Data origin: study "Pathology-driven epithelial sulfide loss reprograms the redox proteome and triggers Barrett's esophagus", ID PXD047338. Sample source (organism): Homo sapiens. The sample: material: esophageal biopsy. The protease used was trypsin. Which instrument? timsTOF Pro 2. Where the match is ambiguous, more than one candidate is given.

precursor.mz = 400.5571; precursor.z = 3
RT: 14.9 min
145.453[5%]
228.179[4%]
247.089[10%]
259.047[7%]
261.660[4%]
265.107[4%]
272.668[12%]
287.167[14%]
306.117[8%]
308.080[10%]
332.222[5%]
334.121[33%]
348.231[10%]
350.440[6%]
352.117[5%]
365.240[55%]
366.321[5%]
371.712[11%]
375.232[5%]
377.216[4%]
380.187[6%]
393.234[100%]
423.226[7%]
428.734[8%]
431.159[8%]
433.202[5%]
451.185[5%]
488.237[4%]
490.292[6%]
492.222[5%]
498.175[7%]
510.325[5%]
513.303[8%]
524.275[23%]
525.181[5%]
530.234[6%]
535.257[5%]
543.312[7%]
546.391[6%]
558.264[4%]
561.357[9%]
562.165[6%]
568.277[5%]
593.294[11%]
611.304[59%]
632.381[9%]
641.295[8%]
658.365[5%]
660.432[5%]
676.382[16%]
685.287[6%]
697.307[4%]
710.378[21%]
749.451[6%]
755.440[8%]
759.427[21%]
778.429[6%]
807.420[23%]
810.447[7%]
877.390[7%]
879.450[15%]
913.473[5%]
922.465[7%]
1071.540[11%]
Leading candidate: RVHPVSTM[+31.9898]IK
Conf.: 0.90
Modified residues: dioxidation on M8
Theoretical neutral mass: 1198.6492 Da
Explained intensity: 51%
Backbone bonds with an ion: 5 of 9
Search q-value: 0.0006
Taxon: Homo sapiens
Peak annotations: 423.226: y3, 524.275: y4, 611.304: y5, 710.378: y6, 807.420: y7, 393.234: b3, 490.292: b4, 676.382: b6, 593.294: y5-H2O, 375.232: b3-H2O, 759.427: b7-H2O, 922.465: b8-H2O, 228.179: a2, 365.240: a3, 352.117: int. STM[+31.9898], 451.185: int. VSTM[+31.9898]